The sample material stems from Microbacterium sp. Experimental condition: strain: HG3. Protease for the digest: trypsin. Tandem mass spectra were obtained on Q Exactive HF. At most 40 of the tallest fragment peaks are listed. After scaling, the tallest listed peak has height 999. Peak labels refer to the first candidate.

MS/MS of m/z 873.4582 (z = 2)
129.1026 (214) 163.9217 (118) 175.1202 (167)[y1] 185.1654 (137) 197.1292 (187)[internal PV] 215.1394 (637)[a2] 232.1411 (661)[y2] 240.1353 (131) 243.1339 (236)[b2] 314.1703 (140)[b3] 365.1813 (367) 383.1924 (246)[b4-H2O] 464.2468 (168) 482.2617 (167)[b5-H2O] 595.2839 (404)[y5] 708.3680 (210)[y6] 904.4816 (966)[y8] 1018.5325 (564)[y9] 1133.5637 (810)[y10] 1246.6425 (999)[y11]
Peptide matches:
- ELASVIDNPVITFDGR, 0.99
Formula: C77H124N20O26
Matched intensity: 85%
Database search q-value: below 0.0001
Precursor neutral mass: 1744.902 Da
Order not fixed by the main ion series: E1-L2, S4-V5, P9-V10, T12-D14